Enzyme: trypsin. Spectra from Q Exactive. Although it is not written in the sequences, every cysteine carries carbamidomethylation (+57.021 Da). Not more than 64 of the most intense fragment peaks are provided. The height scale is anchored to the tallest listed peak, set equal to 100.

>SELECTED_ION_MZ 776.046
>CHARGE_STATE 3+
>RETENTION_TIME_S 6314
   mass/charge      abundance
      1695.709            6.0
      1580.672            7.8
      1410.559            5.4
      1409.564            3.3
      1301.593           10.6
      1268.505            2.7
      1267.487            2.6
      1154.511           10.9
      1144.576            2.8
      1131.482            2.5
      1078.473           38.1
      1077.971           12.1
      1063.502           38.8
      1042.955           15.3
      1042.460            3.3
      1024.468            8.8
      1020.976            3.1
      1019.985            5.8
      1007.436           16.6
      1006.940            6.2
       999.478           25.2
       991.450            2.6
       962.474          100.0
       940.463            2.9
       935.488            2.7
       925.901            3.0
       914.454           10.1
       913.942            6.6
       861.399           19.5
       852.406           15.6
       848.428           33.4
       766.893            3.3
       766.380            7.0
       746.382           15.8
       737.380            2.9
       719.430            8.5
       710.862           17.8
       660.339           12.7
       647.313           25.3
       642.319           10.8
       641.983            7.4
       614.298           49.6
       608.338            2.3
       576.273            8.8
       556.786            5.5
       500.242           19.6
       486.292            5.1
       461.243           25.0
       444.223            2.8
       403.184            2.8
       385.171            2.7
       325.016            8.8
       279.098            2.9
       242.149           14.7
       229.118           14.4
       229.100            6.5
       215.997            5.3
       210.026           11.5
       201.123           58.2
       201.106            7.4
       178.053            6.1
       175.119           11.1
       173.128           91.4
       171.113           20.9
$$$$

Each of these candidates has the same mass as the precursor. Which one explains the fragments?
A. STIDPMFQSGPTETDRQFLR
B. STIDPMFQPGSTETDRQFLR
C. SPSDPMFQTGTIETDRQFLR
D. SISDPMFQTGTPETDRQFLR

Chosen: D (SISDPMFQTGTPETDRQFLR). A count of matched b and y ions gives 5 for A, 3 for B, 3 for C and 11 for D.

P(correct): 99%
Fragment matches:
m/z 962.474: y16++
m/z 173.128: a2
m/z 201.123: b2
m/z 1063.502: y18++
m/z 848.428: y14++
m/z 710.862: y12++
m/z 660.339: y11++
m/z 175.119: y1
m/z 719.430: y5
m/z 201.106: internal-PM-CO
m/z 766.380: y13-NH3++
m/z 913.942: y15++
m/z 229.100: internal-PM
m/z 1019.985: y17++
m/z 403.184: b4
m/z 1144.576: y9-NH3
m/z 385.171: b4-H2O
Likely co-fragmented peptide: AVAAYEDRDYFYDVADQGTR [z=3] - b2 171.113, b3 242.149, y4 461.243, y5 576.273, y6 647.313, y7 746.382, b9 991.450, y9 1024.468, b10 1154.511